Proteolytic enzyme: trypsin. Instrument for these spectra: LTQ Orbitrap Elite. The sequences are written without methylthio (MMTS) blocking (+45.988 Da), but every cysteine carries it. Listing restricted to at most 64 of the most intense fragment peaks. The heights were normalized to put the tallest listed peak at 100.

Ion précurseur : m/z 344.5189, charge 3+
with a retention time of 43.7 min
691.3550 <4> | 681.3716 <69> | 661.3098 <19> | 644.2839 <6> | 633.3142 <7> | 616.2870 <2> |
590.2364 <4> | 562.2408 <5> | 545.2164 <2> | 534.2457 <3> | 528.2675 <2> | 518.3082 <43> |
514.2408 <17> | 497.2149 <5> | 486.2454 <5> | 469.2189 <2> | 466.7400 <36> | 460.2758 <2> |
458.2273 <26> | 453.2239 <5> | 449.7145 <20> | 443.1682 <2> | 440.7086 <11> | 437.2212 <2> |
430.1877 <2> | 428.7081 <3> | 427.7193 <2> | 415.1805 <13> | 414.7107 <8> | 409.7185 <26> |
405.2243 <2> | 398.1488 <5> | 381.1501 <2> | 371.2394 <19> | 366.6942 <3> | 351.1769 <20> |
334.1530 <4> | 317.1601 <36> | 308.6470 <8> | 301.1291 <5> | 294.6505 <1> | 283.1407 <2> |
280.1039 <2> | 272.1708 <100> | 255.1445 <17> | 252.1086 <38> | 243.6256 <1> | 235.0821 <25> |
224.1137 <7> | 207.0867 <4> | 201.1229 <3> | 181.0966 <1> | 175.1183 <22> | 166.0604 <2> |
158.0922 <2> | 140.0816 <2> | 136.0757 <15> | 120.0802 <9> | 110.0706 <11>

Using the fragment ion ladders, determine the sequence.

The precursor has m/z 344.5189 and charge 3+, which gives a neutral mass of 1030.535 Da.

Starting from water plus a proton (19.018), the y series reads from the C-terminus:
y1 175.1183: +156.1005 = R
y2 272.1708: +97.0525 = P
y3 371.2394: +99.0686 = V
y4 518.3082: +147.0688 = F
y5 681.3716: +163.0634 = Y
Interval from the last y ion to the full peptide (MH+): 350.17 = a stretch that the mass alone does not identify

The b series is read from the N-terminus and starts from a proton (1.007):
b ion 351.1769: +350.1696 = a stretch that the mass alone does not identify
b ion 514.2408: +163.0639 = Y
b ion 661.3098: +147.0690 = F
MH+ - H2O - last b ion: 352.22 = a stretch that the mass alone does not identify

Reading, N- to C-terminus: (350.1696 Da)YFVPR (unresolved stretches are given as masses).

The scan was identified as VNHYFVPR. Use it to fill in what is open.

350.1696 = VNH (calculated 350.170)
Its calculated mass is 1030.535 Da, and the precursor gives 1030.535.

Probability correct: 0.99
Peak labels: 175.12 = y1, 272.17 = y2, 371.24 = y3, 518.31 = y4, 681.37 = y5, 409.72 = y6^2+, 466.74 = y7^2+, 351.18 = b3, 514.24 = b4, 661.31 = b5, 158.09 = y1-NH3, 255.14 = y2-NH3, 458.23 = y7-NH3^2+, 334.15 = b3-NH3, 497.21 = b4-NH3, 644.28 = b5-NH3, 486.25 = a4, 633.31 = a5, 224.11 = int. NH-CO, 252.11 = int. NH, 301.13 = int. HY, 562.24 = int. NHYF, 110.07 = H immonium, 120.08 = F immonium, 136.08 = Y immonium